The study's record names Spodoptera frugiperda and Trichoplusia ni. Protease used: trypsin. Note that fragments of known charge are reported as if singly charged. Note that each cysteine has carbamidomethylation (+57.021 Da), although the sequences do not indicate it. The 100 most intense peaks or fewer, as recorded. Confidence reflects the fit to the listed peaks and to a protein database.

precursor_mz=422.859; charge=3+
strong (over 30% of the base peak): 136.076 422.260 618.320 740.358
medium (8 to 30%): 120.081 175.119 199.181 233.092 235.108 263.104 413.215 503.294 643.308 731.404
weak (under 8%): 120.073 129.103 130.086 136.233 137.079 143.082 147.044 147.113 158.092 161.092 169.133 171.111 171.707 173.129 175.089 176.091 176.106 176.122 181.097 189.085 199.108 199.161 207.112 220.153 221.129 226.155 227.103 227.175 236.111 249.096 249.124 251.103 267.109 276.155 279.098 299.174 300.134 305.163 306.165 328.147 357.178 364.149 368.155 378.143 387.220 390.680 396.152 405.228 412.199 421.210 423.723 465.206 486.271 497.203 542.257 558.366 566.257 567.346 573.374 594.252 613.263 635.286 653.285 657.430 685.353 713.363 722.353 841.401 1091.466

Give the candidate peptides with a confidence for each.
YDFTPTEHEK
Conf.: very strong, 99%
Lower-ranked matches: -

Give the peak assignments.
imm(F) 120.081
y1-H2O 129.103
y1-NH3 130.086
imm(Y) 136.076
imm(Y) M+1 137.079
y1 147.113
int(TP-CO) 171.111
int(TP-H2O) 181.097
int(TP) 199.108
y3 2+ 207.112
int(FT-CO) 221.129
int(DF-CO) 235.108
int(DF-CO) M+1 236.111
int(EH-H2O) 249.096
int(FT) 249.124
a2 251.103
int(DF) 263.104
int(EH) 267.109
y2 276.155
b2 279.098
int(DFT) 364.149
int(TEH) 368.155
int(EHE-H2O) 378.143
int(EHE) 396.152
y7-H2O 2+ 412.199
y3 413.215
y7 2+ 421.210
int(PTEH) 465.206
int(TEHE) 497.203
y4 542.257
int(PTEHE) 594.252
y5 643.308
y6-H2O 722.353
y6 740.358
y7 841.401

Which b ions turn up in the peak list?
b2.

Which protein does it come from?
Lariat debranching enzyme isoform X1 (LOC113501358, A0A7E5WC40, Trichoplusia ni), residues 307 to 316.